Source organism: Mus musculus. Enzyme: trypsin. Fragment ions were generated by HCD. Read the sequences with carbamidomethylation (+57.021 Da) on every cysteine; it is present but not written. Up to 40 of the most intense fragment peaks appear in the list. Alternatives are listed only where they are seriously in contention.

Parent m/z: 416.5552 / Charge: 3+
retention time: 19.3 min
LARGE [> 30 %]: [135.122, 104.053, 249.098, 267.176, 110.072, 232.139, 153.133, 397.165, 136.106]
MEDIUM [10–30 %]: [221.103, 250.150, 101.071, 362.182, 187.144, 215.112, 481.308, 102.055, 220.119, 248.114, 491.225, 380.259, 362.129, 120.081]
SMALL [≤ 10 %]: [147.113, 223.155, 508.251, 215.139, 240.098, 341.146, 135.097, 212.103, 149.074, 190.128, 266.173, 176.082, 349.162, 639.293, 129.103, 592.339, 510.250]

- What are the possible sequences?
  {"MQHLEQTLNK(+6.02)": 0.99}

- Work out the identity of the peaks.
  {"Q immonium": 101.071, "E immonium": 102.055, "M immonium": 104.053, "H immonium": 110.072, "y1-H2O": 135.122, "y1-NH3": 136.106, "y1": 153.133, "int TL-CO": 187.144, "int TL": 215.139, "y2-NH3": 250.150, "y2": 267.176, "y3": 380.259, "b3": 397.165, "y4": 481.308, "int QHLE": 508.251, "b4": 510.250, "y5-NH3": 592.339, "b5": 639.293}

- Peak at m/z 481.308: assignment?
  That peak, m/z 481.308, is y4: the last 4 residues (TLNK), charge 1+.

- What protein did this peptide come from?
  Alpha-1-antitrypsin 1-2 (Serpina1b, P22599), residues 278 to 287 (not unique: other genes encoding it, 2).

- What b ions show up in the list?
  b3, b4 and b5.